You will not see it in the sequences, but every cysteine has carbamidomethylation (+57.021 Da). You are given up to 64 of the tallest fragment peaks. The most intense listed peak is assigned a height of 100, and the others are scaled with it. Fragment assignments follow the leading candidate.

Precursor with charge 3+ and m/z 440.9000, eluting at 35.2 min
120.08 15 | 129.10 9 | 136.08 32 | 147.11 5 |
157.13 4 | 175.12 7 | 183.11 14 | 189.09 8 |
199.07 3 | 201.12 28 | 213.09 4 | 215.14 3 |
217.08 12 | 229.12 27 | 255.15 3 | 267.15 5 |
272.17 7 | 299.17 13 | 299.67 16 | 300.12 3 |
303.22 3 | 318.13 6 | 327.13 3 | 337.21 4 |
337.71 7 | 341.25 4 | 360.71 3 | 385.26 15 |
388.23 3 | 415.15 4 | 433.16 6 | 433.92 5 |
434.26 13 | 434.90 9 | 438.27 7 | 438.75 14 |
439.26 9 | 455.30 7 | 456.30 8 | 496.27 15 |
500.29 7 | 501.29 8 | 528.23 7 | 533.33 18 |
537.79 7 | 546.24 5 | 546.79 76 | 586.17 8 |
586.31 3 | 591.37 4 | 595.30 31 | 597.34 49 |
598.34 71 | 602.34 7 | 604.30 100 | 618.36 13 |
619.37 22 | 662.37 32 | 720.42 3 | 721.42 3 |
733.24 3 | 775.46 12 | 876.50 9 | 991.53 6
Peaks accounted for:
* 147.11 = y1 +K
* 303.22 = y2 +R
* 434.26 = y3 +M
* 533.33 = y4 +V
* 662.37 = y5 +E
* 775.46 = y6 +L
* 388.23 = y6^2
* 876.50 = y7 +T
* 438.75 = y7^2
* 991.53 = y8 +D
* 496.27 = y8^2
* 546.79 = y9^2 +T
* 604.30 = y10^2 +D
* 229.12 = b2 +LD
* 546.24 = b5 +TDT
* 129.10 = y1-18
* 537.79 = y9-18^2
* 595.30 = y10-18^2
* 528.23 = b5-18
* 201.12 = a2
* 434.90 = parent-18^3
* 189.09 = internal DT-28
* 199.07 = internal DT-18
* 215.14 = internal TL
* 217.08 = internal DT
* 300.12 = internal TDT-18
* 318.13 = internal TDT
* 433.16 = internal DTDT
Top candidate: LDTDTLEVMRK, probability 99%
Modified residues: none
Molecular formula: C55H97N15O20S
Error: +2.0 ppm
Matched intensity: 54%
Measured neutral mass: 1319.678 Da

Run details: Species sampled: Homo sapiens. The peptides result from digestion with trypsin. These are HCD spectra.